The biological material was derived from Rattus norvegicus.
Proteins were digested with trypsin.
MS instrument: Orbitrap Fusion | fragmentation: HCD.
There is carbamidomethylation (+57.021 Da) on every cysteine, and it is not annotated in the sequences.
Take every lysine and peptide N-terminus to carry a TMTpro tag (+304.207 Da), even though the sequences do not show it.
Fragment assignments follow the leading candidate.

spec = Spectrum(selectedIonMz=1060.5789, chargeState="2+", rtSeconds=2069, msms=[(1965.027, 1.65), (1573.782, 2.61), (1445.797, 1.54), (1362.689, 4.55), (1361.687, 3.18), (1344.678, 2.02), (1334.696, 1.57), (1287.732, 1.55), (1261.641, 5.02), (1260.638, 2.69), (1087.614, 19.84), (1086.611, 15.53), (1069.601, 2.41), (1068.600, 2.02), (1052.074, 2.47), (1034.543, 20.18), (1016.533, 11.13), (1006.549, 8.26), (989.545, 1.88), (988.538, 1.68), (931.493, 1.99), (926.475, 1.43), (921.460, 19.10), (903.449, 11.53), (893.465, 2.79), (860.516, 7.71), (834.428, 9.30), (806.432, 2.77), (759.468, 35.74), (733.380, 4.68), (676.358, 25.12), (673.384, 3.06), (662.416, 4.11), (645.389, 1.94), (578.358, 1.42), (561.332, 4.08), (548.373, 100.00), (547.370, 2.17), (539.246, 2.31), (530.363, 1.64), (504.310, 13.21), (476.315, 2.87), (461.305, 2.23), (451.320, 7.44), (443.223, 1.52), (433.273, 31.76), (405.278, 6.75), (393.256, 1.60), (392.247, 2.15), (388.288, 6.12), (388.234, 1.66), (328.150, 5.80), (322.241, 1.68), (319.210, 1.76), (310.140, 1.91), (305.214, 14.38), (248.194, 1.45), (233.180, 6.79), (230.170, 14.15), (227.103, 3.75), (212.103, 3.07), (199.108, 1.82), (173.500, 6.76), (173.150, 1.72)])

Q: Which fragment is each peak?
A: 451.320: y1 +K | 548.373: y2 +P | 662.416: y3 +N | 759.468: y4 +P | 860.516: y5 +T | 1086.611: y7 +PE | 433.273: b1 +Q | 504.310: b2 +A | 561.332: b3 +G | 676.358: b4 +D | 733.380: b5 +G | 834.428: b6 +T | 921.460: b7 +S | 1034.543: b8 +L | 1260.638: b10 +PE | 1361.687: b11 +T | 530.363: y2-H2O | 645.389: y3-NH3 | 1068.600: y7-H2O | 903.449: b7-H2O | 1016.533: b8-H2O | 405.278: a1 | 476.315: a2 | 806.432: a6 | 893.465: a7 | 1006.549: a8 | 1052.074: precursor-NH3++ | 199.108: int. TP | 212.103: int. PN | 227.103: int. PE | 310.140: int. PET-H2O | 328.150: int. PET | 539.246: int. PETPN | 305.214: tag ion | 1069.601: y7-H2O isotope | 1087.614: y7 isotope | 1362.689: b11 isotope

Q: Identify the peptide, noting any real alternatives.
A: QAGDGTSLPETPNPK
Confidence in the match: confident, 99%